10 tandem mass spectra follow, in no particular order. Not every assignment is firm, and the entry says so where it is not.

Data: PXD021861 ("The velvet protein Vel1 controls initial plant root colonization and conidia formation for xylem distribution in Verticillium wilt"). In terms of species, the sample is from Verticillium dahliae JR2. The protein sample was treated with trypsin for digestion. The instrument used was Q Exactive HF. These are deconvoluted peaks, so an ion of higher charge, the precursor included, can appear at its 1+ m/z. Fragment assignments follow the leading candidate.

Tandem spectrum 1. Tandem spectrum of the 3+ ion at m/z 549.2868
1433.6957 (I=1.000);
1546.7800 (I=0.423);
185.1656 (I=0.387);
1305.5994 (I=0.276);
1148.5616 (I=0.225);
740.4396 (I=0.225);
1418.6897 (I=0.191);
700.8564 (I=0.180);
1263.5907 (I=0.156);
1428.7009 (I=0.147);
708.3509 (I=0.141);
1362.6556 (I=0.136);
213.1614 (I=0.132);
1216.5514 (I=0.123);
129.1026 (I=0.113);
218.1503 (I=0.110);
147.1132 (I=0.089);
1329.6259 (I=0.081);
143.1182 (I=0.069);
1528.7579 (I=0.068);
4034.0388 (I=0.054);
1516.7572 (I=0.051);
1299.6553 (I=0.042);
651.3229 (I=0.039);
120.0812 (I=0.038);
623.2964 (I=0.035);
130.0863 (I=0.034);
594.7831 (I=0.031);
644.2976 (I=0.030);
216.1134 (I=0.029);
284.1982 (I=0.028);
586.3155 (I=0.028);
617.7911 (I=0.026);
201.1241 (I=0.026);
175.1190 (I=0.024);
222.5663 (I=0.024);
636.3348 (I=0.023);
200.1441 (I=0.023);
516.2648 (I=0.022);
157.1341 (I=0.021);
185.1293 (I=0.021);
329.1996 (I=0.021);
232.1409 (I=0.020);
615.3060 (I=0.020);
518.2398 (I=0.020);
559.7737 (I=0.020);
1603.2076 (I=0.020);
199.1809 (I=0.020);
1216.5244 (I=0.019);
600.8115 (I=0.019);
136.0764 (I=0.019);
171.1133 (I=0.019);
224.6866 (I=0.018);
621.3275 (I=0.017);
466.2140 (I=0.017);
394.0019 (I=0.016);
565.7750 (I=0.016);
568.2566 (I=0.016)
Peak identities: no assignments
Possible identities: unidentified

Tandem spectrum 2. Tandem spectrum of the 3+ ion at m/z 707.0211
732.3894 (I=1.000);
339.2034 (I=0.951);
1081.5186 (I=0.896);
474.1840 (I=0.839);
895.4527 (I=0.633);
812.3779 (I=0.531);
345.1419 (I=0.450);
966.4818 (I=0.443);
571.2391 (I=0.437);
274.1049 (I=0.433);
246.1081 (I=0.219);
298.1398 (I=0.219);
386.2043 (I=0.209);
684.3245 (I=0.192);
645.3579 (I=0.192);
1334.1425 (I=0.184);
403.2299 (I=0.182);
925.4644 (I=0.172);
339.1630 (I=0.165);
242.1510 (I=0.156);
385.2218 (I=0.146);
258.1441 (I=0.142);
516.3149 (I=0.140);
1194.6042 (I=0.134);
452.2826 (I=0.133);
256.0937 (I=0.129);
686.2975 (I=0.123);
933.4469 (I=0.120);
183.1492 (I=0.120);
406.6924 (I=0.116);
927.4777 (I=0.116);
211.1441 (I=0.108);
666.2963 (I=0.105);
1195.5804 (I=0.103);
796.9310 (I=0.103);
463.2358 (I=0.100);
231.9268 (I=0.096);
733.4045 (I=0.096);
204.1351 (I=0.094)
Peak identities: internal PL-CO at 183.1492, internal PL at 211.1441, internal LQ at 242.1510, a2 at 246.1081, b2-H2O at 256.0937, y2-NH3 at 258.1441, b2 at 274.1049, internal AEP at 298.1398, internal PLQ at 339.2034, b3 at 345.1419, y3-H2O at 385.2218, y3-NH3 at 386.2043, y3 at 403.2299, b4 at 474.1840, y4 at 516.3149, b5 at 571.2391, y5 at 645.3579, b6 at 684.3245, y6 at 732.3894, b7 at 812.3779, y7 at 895.4527, b8 at 925.4644, y8 at 966.4818, y9 at 1081.5186, y10 at 1194.6042
Possible identities:
* (cam)-SEAEPLQLIDAYSELQQK - likely, 75%

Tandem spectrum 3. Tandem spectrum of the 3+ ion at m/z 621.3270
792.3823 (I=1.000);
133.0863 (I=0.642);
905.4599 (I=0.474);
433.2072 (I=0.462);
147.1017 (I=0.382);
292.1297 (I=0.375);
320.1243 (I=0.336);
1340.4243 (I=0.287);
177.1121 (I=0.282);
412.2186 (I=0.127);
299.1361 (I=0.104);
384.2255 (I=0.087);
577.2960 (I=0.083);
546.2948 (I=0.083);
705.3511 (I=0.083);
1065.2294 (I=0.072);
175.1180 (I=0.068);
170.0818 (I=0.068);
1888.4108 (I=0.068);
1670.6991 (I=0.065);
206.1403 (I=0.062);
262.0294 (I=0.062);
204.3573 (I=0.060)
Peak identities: y1 at 175.1180, a2 at 292.1297, internal PSN at 299.1361, b2 at 320.1243, internal LPSN at 412.2186, b3 at 433.2072, b4 at 546.2948, y5 at 577.2960, y6 at 705.3511, y7 at 792.3823, y8 at 905.4599
Possible identities:
* (cam)-DFLLPSNIISQSDLSR - likely, 65%
* D(cam)FLLPSNIISQSDLSR - long shot, 5%

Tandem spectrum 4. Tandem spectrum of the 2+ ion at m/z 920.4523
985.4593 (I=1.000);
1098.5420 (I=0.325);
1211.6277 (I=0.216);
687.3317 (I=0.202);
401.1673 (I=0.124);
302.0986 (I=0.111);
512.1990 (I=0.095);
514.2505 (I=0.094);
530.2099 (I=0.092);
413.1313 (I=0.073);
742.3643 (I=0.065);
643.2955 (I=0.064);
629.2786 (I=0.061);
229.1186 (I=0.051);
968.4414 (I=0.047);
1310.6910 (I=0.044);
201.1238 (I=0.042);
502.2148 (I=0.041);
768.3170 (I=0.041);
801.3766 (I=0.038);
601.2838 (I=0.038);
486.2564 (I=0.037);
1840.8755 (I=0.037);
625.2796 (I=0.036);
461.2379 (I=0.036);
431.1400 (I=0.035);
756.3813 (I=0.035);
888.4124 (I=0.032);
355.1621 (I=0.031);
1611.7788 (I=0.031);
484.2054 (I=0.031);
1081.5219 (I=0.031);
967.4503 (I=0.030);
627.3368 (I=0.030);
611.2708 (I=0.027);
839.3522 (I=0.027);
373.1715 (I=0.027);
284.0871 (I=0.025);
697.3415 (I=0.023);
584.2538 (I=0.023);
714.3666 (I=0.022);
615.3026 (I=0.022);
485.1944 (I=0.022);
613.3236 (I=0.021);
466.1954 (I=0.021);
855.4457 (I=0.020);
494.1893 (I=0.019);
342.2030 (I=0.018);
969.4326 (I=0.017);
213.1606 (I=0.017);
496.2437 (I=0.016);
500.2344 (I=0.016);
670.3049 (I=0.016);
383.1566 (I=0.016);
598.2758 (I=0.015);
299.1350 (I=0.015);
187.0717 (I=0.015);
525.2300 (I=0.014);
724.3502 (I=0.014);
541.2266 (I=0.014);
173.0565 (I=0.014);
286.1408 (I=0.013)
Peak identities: internal N(deam)G at 173.0565, internal GE at 187.0717, a2 at 201.1238, internal VI at 213.1606, b2 at 229.1186, internal EN(deam)G-H2O at 284.0871, internal GEV at 286.1408, internal PSN at 299.1350, internal EN(deam)G at 302.0986, internal EVI at 342.2030, a4 at 373.1715, b4-H2O at 383.1566, b4 at 401.1673, internal EN(deam)GE at 431.1400, y4 at 461.2379, a5 at 502.2148, b5-H2O at 512.1990, internal PSNPE at 525.2300, b5 at 530.2099, internal PENEA at 541.2266, a6 at 601.2838, b6-H2O at 611.2708, b6 at 629.2786, y6-NH3 at 670.3049, y6 at 687.3317, a7 at 714.3666, b7-H2O at 724.3502, b7 at 742.3643, y7 at 801.3766, b8 at 855.4457, y8 at 888.4124, y9-H2O at 967.4503, y9-NH3 at 968.4414, y9 at 985.4593, y10-NH3 at 1081.5219, y10 at 1098.5420, y11 at 1211.6277, y12 at 1310.6910, y15 at 1611.7788
Possible identities:
* VEN(deam)GEVIIPSNPENEAK - very likely, 95%
Monoisotopic mass: 1838.8898 Da | Error: +0.1 ppm | Bonds covered: 10 of 16

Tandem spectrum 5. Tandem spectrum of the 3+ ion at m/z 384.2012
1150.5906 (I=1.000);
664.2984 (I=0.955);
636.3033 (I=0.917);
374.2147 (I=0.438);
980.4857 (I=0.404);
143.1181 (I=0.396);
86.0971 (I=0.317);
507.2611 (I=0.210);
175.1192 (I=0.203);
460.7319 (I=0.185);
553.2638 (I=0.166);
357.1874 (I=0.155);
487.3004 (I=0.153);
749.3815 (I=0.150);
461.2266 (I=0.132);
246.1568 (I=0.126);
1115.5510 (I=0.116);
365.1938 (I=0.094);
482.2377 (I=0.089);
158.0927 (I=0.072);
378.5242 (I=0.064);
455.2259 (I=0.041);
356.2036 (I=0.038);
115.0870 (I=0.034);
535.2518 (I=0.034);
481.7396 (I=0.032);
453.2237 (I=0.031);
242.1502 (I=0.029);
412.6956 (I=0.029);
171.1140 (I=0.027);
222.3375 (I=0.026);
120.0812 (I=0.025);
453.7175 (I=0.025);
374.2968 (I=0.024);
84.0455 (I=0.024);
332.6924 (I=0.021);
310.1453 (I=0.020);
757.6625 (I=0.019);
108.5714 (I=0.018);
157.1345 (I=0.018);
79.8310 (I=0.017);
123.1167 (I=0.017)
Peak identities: immonium Q-NH3 at 84.0455, immonium L/I at 86.0971, a2 at 143.1181, y1-NH3 at 158.0927, b2 at 171.1140, y1 at 175.1192, b3 at 242.1502, y2 at 246.1568, y3-H2O at 356.2036, y3-NH3 at 357.1874, y10³⁺ at 365.1938, y3 at 374.2147, prec-NH3³⁺ at 378.5242, y8²⁺ at 455.2259, y9-H2O²⁺ at 481.7396, y9-NH3²⁺ at 482.2377, y4 at 487.3004, a7 at 636.3033, b7 at 664.2984, y9 at 980.4857, prec at 1150.5906
Possible identities:
* GLAALAEIQAR with a calcium ion in place of two protons (+37.947 Da); the site is not settled - very likely, 90%

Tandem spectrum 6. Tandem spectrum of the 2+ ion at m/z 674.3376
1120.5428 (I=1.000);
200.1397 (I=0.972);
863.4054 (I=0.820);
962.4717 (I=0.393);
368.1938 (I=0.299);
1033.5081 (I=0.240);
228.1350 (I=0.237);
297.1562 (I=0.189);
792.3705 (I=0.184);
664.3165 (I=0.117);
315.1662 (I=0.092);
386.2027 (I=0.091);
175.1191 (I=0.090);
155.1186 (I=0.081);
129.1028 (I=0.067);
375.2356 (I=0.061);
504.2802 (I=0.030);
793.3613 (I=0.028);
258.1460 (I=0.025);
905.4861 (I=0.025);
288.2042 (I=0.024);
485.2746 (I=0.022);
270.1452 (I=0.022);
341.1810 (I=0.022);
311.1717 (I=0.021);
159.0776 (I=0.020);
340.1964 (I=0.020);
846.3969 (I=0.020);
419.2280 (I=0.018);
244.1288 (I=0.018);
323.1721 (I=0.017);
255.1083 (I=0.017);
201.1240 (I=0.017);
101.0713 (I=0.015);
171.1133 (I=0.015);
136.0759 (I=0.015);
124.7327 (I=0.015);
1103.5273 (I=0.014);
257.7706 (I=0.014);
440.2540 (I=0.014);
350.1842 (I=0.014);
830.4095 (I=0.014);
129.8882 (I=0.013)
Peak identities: immonium Q at 101.0713, internal SA at 159.0776, internal AV at 171.1133, y1 at 175.1191, a2 at 200.1397, internal LS at 201.1240, b2 at 228.1350, internal SAV at 258.1460, y2 at 288.2042, b3-H2O at 297.1562, b3 at 315.1662, b4-H2O at 368.1938, y3 at 375.2356, b4 at 386.2027, b5 at 485.2746, y4 at 504.2802, y5 at 664.3165, y6 at 792.3705, y7 at 863.4054, y8 at 962.4717, y9 at 1033.5081, y10-NH3 at 1103.5273, y10 at 1120.5428
Possible identities:
* (cam)-GLSAVAQC(cam)ESLR - toss-up, 55%

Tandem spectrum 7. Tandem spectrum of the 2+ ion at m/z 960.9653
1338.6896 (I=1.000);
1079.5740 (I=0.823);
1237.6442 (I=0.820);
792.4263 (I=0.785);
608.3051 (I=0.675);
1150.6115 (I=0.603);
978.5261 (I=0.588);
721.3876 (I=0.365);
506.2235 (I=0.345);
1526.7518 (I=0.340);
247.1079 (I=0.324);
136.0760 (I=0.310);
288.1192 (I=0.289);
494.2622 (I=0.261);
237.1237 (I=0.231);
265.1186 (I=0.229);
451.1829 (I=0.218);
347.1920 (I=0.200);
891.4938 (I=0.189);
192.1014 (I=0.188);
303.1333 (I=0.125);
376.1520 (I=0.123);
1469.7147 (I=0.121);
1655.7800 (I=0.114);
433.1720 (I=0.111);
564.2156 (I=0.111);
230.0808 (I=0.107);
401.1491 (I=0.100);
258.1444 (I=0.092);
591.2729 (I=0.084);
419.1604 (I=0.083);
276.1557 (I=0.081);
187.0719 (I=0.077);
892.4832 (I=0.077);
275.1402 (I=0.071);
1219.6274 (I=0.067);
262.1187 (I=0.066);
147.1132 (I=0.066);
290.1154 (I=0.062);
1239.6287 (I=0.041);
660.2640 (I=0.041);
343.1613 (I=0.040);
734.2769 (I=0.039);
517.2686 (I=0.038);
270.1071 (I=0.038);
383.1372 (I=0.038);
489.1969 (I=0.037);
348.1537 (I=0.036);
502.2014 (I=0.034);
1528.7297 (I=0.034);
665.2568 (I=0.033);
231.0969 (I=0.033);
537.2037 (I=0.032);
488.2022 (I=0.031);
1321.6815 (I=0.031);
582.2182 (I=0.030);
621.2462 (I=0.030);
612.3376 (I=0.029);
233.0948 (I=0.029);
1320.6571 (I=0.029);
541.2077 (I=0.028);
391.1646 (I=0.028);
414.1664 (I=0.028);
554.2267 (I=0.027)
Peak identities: immonium Y at 136.0760, y1 at 147.1132, internal EG at 187.0719, internal TE at 231.0969, internal MT at 233.0948, a2 at 237.1237, b2-H2O at 247.1079, y2-H2O at 258.1444, internal NF at 262.1187, b2 at 265.1186, internal TEG-H2O at 270.1071, y2 at 276.1557, internal TEG at 288.1192, internal GMT at 290.1154, y3 at 347.1920, internal FAE at 348.1537, b3-H2O at 376.1520, internal MTSA at 391.1646, internal TEGM at 419.1604, b4-H2O at 433.1720, b4 at 451.1829, y4 at 494.2622, a5 at 554.2267, b5-H2O at 564.2156, b5 at 582.2182, y5-NH3 at 591.2729, y5 at 608.3051, b6-H2O at 665.2568, y6 at 721.3876, y7 at 792.4263, y8 at 891.4938, y9 at 978.5261, y10 at 1079.5740, y11 at 1150.6115, y12-H2O at 1219.6274, y12 at 1237.6442, y13 at 1338.6896, y15 at 1526.7518
Possible identities:
* YTEGMTSATSVAINFAEK via the M+1 peak - very likely, 90%
Monoisotopic mass: 1918.8982 Da | Bonds covered: 16 of 17

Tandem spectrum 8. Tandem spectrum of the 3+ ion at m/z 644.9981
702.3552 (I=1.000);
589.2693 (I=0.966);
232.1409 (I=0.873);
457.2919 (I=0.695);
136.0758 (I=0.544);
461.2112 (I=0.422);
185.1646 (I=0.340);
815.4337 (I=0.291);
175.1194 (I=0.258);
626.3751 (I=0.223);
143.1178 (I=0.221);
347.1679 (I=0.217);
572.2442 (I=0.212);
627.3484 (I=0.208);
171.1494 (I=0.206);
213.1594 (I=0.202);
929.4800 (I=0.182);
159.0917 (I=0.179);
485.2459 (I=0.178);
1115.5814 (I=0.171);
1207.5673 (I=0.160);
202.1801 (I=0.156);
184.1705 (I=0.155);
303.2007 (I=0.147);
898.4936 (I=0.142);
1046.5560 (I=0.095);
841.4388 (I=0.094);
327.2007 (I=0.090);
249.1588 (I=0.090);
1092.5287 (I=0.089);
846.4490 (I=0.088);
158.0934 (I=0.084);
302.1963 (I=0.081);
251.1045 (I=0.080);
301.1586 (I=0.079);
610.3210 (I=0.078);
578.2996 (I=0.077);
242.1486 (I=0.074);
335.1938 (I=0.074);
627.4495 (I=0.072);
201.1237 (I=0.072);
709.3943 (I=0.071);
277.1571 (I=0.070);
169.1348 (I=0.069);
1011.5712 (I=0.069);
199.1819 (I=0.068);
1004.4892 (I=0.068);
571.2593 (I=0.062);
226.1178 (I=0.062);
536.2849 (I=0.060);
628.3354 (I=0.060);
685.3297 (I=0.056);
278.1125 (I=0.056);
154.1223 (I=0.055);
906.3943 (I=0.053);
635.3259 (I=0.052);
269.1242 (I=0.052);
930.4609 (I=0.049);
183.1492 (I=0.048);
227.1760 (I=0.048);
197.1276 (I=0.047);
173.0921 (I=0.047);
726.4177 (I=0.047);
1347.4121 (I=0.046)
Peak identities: immonium Y at 136.0758, y1-NH3 at 158.0934, internal AT at 173.0921, y1 at 175.1194, a2 at 185.1646, internal LL-CO at 199.1819, b2 at 213.1594, internal LL at 227.1760, y2 at 232.1409, internal LQ at 242.1486, internal YN at 278.1125, b3 at 327.2007, y3 at 347.1679, y4 at 461.2112, y5-NH3 at 572.2442, y5 at 589.2693, b7-NH3 at 610.3210, b7 at 627.3484, y6-NH3 at 685.3297, y6 at 702.3552, b8-NH3 at 709.3943, b8 at 726.4177, y7 at 815.4337, b9 at 841.4388, y8 at 929.4800, b10 at 1004.4892, y9 at 1092.5287, y10 at 1207.5673
Possible identities:
* LVNATGAVDYNLLQNN(deam)GR - near certain, 99%
Monoisotopic mass: 1931.9701 Da | Error: +1.2 ppm | Bonds covered: 13 of 17

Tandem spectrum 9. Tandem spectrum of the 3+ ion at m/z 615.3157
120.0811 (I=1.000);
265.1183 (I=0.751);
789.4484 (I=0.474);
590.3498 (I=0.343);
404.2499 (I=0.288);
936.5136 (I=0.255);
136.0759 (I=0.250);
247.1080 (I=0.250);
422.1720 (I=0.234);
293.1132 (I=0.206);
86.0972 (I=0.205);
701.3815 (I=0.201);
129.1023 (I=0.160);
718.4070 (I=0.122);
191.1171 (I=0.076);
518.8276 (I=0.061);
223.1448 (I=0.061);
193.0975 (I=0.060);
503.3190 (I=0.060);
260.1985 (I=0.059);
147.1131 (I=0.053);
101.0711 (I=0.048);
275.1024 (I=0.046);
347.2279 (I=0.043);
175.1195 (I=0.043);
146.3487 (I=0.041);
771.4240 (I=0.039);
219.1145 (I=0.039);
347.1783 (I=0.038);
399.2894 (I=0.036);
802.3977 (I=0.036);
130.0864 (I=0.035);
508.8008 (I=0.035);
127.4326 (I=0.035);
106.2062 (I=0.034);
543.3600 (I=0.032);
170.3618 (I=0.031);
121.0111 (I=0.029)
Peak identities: immonium L/I at 86.0972, immonium Q at 101.0711, immonium F at 120.0811, y1-H2O at 129.1023, y1-NH3 at 130.0864, immonium Y at 136.0759, y1 at 147.1131, internal FA-CO at 191.1171, internal FA at 219.1145, y2 at 260.1985, internal EY-CO at 265.1183, internal EY-H2O at 275.1024, internal EY at 293.1132, y3 at 347.2279, y4 at 404.2499, y5 at 503.3190, y6 at 590.3498, y7-NH3 at 701.3815, y7 at 718.4070, y8 at 789.4484, y9 at 936.5136
Possible identities:
* AQ(deam)QLATEYFAQSVGSIK via the M+2 peak - toss-up, 55%
* AQQ(deam)LATEYFAQSVGSIK via the M+2 peak - long shot, 30%

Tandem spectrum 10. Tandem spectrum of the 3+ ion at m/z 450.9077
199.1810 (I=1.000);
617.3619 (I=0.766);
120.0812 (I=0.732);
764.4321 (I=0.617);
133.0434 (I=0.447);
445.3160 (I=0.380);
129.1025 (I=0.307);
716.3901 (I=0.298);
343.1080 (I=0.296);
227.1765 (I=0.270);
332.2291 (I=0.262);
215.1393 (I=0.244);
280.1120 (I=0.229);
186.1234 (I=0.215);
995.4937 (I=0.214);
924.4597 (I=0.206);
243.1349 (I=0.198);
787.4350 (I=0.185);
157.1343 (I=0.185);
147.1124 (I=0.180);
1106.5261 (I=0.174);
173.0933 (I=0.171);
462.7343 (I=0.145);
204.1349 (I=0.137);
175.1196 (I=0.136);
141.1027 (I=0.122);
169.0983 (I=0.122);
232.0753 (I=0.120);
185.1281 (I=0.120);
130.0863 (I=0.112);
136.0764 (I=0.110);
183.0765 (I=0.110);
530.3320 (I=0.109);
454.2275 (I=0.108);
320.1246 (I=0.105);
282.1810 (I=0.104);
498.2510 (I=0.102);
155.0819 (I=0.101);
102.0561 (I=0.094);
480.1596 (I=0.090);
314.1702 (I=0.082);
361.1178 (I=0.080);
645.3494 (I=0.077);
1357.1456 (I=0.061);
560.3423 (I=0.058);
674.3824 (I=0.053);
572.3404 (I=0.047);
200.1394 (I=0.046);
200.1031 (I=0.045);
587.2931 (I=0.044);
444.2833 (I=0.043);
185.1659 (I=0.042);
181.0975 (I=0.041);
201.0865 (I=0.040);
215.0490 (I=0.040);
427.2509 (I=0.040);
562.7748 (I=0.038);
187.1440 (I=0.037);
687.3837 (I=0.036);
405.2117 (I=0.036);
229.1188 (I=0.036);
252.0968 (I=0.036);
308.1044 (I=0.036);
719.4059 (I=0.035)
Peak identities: immonium E at 102.0561, immonium F at 120.0812, y1-H2O at 129.1025, y1-NH3 at 130.0863, immonium C(cam) at 133.0434, y1 at 147.1124, internal EA-CO at 173.0933, internal EA-H2O at 183.0765, a2 at 199.1810, internal EA at 201.0865, internal LE-CO at 215.1393, b2 at 227.1765, internal DL at 229.1188, internal AC(cam) at 232.0753, internal LE at 243.1349, internal C(cam)F-CO at 280.1120, internal C(cam)F at 308.1044, internal LEA at 314.1702, internal FGD at 320.1246, y2 at 332.2291, internal EAC(cam)-H2O at 343.1080, internal EAC(cam) at 361.1178, b4 at 427.2509, y3 at 445.3160, y7-NH3²⁺ at 454.2275, y7²⁺ at 462.7343, y8²⁺ at 498.2510, y4 at 560.3423, y9²⁺ at 562.7748, b5 at 587.2931, y5 at 617.3619, y6 at 764.4321, y7 at 924.4597, y8 at 995.4937, y9-H2O at 1106.5261
Possible identities:
* LLEAC(cam)FGDLK(cam)K - likely, 75%